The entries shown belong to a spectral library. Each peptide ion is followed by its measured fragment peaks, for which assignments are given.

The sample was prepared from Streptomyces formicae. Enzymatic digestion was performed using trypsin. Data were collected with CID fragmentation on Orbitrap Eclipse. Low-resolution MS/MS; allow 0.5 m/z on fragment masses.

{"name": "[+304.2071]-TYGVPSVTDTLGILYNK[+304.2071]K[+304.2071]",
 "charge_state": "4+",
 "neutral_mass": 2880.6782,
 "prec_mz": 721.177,
 "mz": [330.10, 442.32, 451.26, 452.33, 477.00, 499.28, 499.87, 555.29, 572.33, 580.28, 580.81, 581.36, 586.65, 626.24, 636.86, 637.36, 637.94, 647.69, 654.36, 654.86, 660.35, 660.90, 663.32, 663.75, 684.43, 684.93, 685.56, 686.14, 693.91, 694.34, 694.79, 696.33, 697.42, 703.20, 703.52, 710.68, 711.25, 712.25, 712.73, 713.78, 725.44, 726.31, 748.36, 748.93, 771.26, 779.29, 804.87, 805.39, 805.97, 811.02, 811.50, 861.23, 861.55, 862.03, 862.62, 864.52, 937.49, 937.93, 938.60, 942.99, 943.48, 1008.59, 1112.59, 1289.76],
 "ab": [5, 9, 36, 6, 4, 37, 12, 4, 10, 9, 100, 35, 5, 8, 7, 52, 26, 6, 17, 12, 9, 5, 20, 5, 15, 5, 4, 10, 12, 7, 6, 6, 8, 8, 7, 20, 7, 7, 5, 5, 21, 6, 23, 15, 6, 6, 56, 23, 12, 51, 79, 4, 45, 25, 5, 4, 6, 5, 6, 10, 15, 12, 12, 4],
 "ann": ["", "y2++", "y1", "y1 M+1", "", "y3++", "", "", "", "", "y4++", "", "", "b3", "", "y5++", "", "", "b10-H2O++", "", "", "", "b10++", "", "", "", "", "", "y6++", "", "", "", "a4", "", "", "", "", "", "", "", "b4", "b4 M+1", "b12++", "", "", "", "b13++", "", "", "", "", "", "b14++", "", "", "", "y11++", "", "", "", "b15++", "b7", "", ""]}
Match probability: 99%

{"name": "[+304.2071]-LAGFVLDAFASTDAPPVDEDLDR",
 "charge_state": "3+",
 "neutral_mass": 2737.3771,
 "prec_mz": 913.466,
 "mz": [375.06, 418.29, 446.21, 453.27, 510.74, 528.38, 546.33, 546.92, 593.18, 619.97, 655.49, 689.82, 693.35, 698.85, 699.37, 731.38, 740.36, 740.95, 749.37, 749.91, 762.37, 763.32, 788.86, 792.50, 797.88, 798.49, 807.15, 824.38, 824.85, 833.43, 833.91, 841.85, 842.43, 842.95, 878.38, 881.34, 893.53, 895.51, 901.39, 901.78, 958.44, 989.02, 989.55, 1020.57, 1037.38, 1055.51, 1056.49, 1057.51, 1091.64, 1092.58, 1126.50, 1127.45, 1238.68, 1239.66, 1241.50, 1242.52, 1309.70, 1310.67, 1342.62, 1393.57, 1394.63, 1429.55, 1683.82, 1684.89],
 "ab": [2, 2, 2, 2, 2, 14, 10, 2, 2, 17, 30, 2, 3, 9, 5, 4, 13, 8, 2, 2, 7, 2, 2, 8, 8, 2, 19, 3, 3, 7, 5, 2, 58, 44, 2, 2, 2, 5, 2, 2, 3, 3, 3, 2, 2, 100, 35, 2, 6, 2, 10, 4, 8, 3, 7, 2, 4, 2, 2, 5, 2, 2, 9, 6],
 "ann": ["", "b1", "", "", "", "y9++ or b3-H2O", "b3", "", "", "b9++", "b10++", "b11-H2O++", "b4", "b11++", "", "", "b12-H2O++", "", "b12++", "", "y6", "y6 M+1", "", "b5", "b13-H2O++", "", "b13++", "y15++", "", "b14-H2O++", "", "", "b14++", "", "", "", "", "", "", "", "y8", "b17++", "", "b7", "", "y9", "y9 M+1", "", "b8", "b8 M+1", "y10", "y10 M+1", "b9", "b9 M+1", "y11", "y11 M+1", "b10", "b10 M+1", "y12", "", "", "y13", "b14", "b14 M+1"]}
Match probability: 99%

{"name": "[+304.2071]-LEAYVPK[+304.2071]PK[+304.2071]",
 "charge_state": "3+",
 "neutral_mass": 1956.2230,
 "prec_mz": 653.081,
 "mz": [305.24, 321.23, 388.32, 418.27, 475.23, 530.43, 538.83, 539.36, 540.07, 540.84, 547.32, 548.34, 549.29, 574.38, 588.96, 589.48, 594.41, 604.21, 618.46, 619.20, 626.75, 627.39, 632.07, 635.26, 636.42, 638.38, 643.74, 644.47, 682.36, 705.43, 705.97, 706.59, 732.45, 770.53, 770.98, 781.47, 782.54, 826.97, 827.48, 863.46, 864.45, 864.97, 878.56, 880.48, 881.53, 892.64, 893.07, 898.53, 899.09, 899.61, 900.08, 900.57, 901.06, 901.54, 902.19, 902.90, 915.05, 920.53, 921.56, 923.64, 1077.64, 1078.69, 1147.69, 1150.58],
 "ab": [7, 4, 4, 9, 5, 6, 10, 100, 45, 6, 7, 39, 13, 10, 20, 5, 6, 88, 18, 5, 16, 5, 6, 14, 7, 5, 6, 5, 9, 47, 21, 9, 13, 13, 6, 21, 6, 12, 8, 6, 19, 8, 7, 54, 17, 6, 6, 20, 47, 40, 22, 69, 67, 69, 67, 6, 7, 6, 5, 5, 24, 7, 5, 6],
 "ann": ["", "", "", "b1", "", "", "", "y4++", "", "", "b2", "y2", "y2 M+1", "", "y5++", "", "", "", "b3", "", "", "", "", "", "", "", "", "", "", "b7++", "", "", "", "y8++", "", "b4", "b4 M+1", "", "", "", "", "", "", "b5", "b5 M+1", "", "", "", "", "", "", "", "", "", "", "", "", "", "", "", "y4", "y4 M+1", "", ""]}
Match probability: 99%

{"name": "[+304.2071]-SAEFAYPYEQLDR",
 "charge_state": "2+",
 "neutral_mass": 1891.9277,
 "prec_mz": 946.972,
 "mz": [392.17, 420.20, 421.05, 504.25, 531.27, 555.37, 592.17, 592.47, 702.39, 739.29, 751.39, 752.36, 810.48, 815.44, 833.23, 845.39, 850.52, 851.58, 854.08, 878.51, 880.34, 894.05, 903.43, 911.71, 912.17, 915.80, 920.36, 921.41, 924.91, 926.07, 929.00, 929.56, 930.52, 937.93, 973.40, 974.45, 1013.52, 1014.48, 1042.35, 1043.42, 1083.50, 1154.51, 1233.36, 1301.65, 1339.53, 1362.65, 1389.53, 1430.65, 1472.58, 1473.65, 1474.10, 1474.77, 1501.64, 1588.68, 1718.78, 1731.74, 1732.75, 1733.75, 1734.77, 1735.77, 1736.76, 1737.84, 1738.80, 1739.65],
 "ab": [17, 39, 10, 11, 26, 9, 15, 18, 24, 29, 12, 9, 53, 62, 14, 9, 8, 9, 10, 7, 11, 7, 9, 8, 8, 7, 80, 9, 11, 9, 15, 13, 90, 11, 61, 9, 12, 8, 19, 9, 47, 25, 8, 43, 13, 18, 15, 18, 22, 100, 21, 8, 27, 9, 69, 15, 58, 28, 34, 58, 53, 40, 29, 8],
 "ann": ["b1", "", "", "", "y4", "", "b3", "", "", "b4", "y12++", "", "b5", "", "", "", "", "", "", "", "", "", "y7-NH3", "", "", "", "y7", "y7 M+1", "", "", "", "", "", "prec-H2O++", "b6", "b6 M+1", "", "", "", "", "y8", "y9", "", "y10", "", "b9", "", "y11", "b10-H2O", "b10-NH3", "", "", "y12", "", "b12", "", "", "", "", "", "", "", "", ""]}
Match probability: 99%

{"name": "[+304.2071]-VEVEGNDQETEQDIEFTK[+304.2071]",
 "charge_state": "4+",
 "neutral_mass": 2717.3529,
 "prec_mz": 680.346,
 "mz": [321.20, 336.18, 350.22, 404.30, 451.29, 452.32, 524.24, 533.34, 551.32, 551.93, 552.43, 553.25, 584.04, 588.28, 608.06, 631.26, 631.72, 632.45, 640.37, 644.25, 645.12, 645.43, 645.73, 652.71, 653.33, 659.10, 662.53, 667.18, 668.08, 668.63, 669.05, 671.49, 698.83, 699.46, 703.42, 704.45, 717.38, 722.95, 723.30, 750.61, 751.13, 756.64, 757.10, 758.81, 761.46, 763.39, 772.40, 772.86, 816.76, 817.14, 818.48, 828.44, 880.84, 889.41, 932.47, 940.59, 941.52, 942.06, 942.56, 943.18, 945.96, 1001.49, 1010.47, 1010.96],
 "ab": [8, 10, 11, 8, 100, 15, 14, 12, 8, 8, 56, 10, 14, 14, 19, 17, 40, 27, 50, 12, 19, 14, 15, 34, 17, 15, 81, 37, 22, 14, 15, 35, 14, 35, 10, 12, 9, 10, 18, 9, 26, 41, 54, 8, 28, 13, 9, 7, 11, 9, 7, 11, 12, 20, 10, 7, 10, 9, 16, 11, 17, 10, 22, 22],
 "ann": ["", "", "", "b1", "y1", "y1 M+1", "", "b2", "", "", "y2", "y2 M+1", "", "", "", "", "", "b3", "", "", "", "", "", "b9++", "", "", "", "", "", "", "", "", "", "y3", "b10++", "", "", "", "", "", "", "", "", "", "b4", "", "y10++", "", "", "", "b5", "y4", "", "b13++", "b6", "", "y5", "", "", "", "b14++", "", "b15++", ""]}
Match probability: 99%

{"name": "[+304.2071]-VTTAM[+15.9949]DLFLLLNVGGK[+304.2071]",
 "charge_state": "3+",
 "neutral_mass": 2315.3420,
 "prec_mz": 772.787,
 "mz": [371.26, 388.30, 415.29, 451.30, 452.32, 490.26, 507.40, 508.36, 509.32, 526.79, 547.34, 564.33, 565.39, 566.35, 600.45, 646.42, 656.28, 656.84, 657.39, 664.48, 665.47, 712.33, 712.93, 713.57, 723.58, 737.63, 738.05, 745.33, 745.76, 746.24, 754.54, 755.27, 761.00, 761.47, 778.53, 779.56, 804.71, 826.95, 827.52, 853.96, 862.48, 867.54, 874.57, 876.17, 876.55, 877.10, 891.59, 896.49, 897.01, 905.06, 905.63, 933.48, 934.00, 1004.62, 1052.55, 1199.59, 1200.57, 1312.75, 1313.74, 1425.82],
 "ab": [1, 2, 1, 8, 1, 1, 1, 29, 3, 5, 5, 3, 74, 9, 22, 1, 1, 39, 15, 9, 2, 1, 3, 66, 2, 3, 8, 1, 5, 2, 2, 3, 4, 9, 9, 2, 1, 4, 4, 1, 2, 1, 3, 7, 100, 69, 4, 5, 3, 21, 15, 3, 3, 1, 2, 4, 1, 4, 2, 2],
 "ann": ["", "", "", "y1", "y1 M+1", "", "", "y2", "y2 M+1", "b7++", "y3-H2O", "", "y3", "y3 M+1", "b8++", "", "", "b9++", "", "y4", "y4 M+1", "", "", "b10++", "", "", "y11-H2O++", "", "", "", "", "", "b11-H2O++", "", "y5", "y5 M+1", "", "b12++", "", "", "", "", "y6-NH3", "", "b13++", "", "y6", "", "", "b14++", "", "", "b15++", "", "b7", "b8", "b8 M+1", "b9", "b9 M+1", "b10"]}
Match probability: 99%